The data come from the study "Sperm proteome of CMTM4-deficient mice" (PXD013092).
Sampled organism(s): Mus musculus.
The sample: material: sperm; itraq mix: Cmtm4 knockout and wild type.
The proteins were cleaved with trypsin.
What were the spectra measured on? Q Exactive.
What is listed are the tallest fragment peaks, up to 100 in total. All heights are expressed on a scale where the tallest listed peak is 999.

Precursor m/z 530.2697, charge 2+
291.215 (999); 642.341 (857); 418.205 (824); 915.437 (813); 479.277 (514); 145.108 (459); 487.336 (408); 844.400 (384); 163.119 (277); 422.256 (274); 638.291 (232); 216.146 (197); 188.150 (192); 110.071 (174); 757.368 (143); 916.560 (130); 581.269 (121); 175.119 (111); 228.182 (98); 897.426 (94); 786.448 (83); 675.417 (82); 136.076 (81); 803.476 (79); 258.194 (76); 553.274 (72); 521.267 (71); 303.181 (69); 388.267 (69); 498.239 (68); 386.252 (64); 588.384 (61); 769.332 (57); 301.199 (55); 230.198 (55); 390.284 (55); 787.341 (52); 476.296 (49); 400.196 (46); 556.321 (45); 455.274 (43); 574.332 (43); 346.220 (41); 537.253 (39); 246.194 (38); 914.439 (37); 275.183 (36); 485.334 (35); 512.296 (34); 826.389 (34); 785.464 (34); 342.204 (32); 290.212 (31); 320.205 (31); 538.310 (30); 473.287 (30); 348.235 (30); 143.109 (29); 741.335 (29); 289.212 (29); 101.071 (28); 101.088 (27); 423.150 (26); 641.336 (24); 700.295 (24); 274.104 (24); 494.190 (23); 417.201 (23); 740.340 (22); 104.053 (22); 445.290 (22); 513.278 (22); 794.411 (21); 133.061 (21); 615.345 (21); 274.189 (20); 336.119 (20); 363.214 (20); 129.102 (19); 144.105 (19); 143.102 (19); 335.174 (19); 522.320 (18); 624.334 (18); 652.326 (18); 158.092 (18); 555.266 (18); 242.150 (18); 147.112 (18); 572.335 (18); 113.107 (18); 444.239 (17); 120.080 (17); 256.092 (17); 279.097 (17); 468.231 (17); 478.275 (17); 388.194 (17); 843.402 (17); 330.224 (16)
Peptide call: [iTRAQ4plex]-ASDYGMK[iTRAQ4plex] (prob. 99%)
Modifications: an iTRAQ 4-plex tag on the N-terminus and an iTRAQ 4-plex tag on K7
Formula: C40[13C]6H74N10[15N]2O14S
Calculated monoisotopic mass: 1058.5310 Da
Error: -5.8 ppm
Share of listed intensity explained: 58%
Backbone bonds with an ion: 6 of 6
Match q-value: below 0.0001
Protein match: Malectin (Mlec, Q6ZQI3)
Species: Mus musculus
Measured neutral mass: 1058.525 Da
Peaks accounted for: 291.215 y1, 422.256 y2, 479.277 y3, 642.341 y4, 757.368 y5, 844.400 y6, 216.146 b1, 303.181 b2, 418.205 b3, 581.269 b4, 638.291 b5, 769.332 b6, 274.189 y1-NH3, 624.334 y4-H2O, 740.340 y5-NH3, 826.389 y6-H2O, 400.196 b3-H2O, 188.150 a1, 275.183 a2, 553.274 a4, 741.335 a6, 521.267 parent-H2O++, 279.097 internal DY, 336.119 internal DYG, 423.150 internal SDYG, 104.053 Imm-M, 136.076 Imm-Y, 145.108 cleaved tag